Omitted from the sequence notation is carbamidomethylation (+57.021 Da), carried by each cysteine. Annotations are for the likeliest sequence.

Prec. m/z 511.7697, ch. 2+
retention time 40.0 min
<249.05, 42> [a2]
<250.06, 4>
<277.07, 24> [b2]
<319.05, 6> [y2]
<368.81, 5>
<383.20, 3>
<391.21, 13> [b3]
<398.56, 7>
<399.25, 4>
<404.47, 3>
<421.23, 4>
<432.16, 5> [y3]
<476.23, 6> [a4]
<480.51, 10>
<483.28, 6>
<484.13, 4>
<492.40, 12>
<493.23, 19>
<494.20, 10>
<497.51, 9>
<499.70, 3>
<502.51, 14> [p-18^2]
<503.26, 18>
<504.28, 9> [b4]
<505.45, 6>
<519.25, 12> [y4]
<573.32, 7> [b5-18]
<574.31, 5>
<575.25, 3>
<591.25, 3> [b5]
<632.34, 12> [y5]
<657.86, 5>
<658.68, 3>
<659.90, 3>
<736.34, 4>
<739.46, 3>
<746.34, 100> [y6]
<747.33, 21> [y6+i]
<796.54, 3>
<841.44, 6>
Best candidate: YINLSLHY, confident
Mods: none
Monoisotopic mass: 1021.5233 Da
Intensity explained: 63%
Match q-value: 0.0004
Residues whose order the peaks leave open: Y1-I2, H7-Y8

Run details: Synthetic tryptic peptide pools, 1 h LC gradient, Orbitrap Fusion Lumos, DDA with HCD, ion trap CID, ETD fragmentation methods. Sample conditions: run type: standard; material: synthetic tryptic peptide pool. Fragmentation was done with CID. Fragment m/z values are accurate only to about 0.5. These are synthetic peptides, not a digest.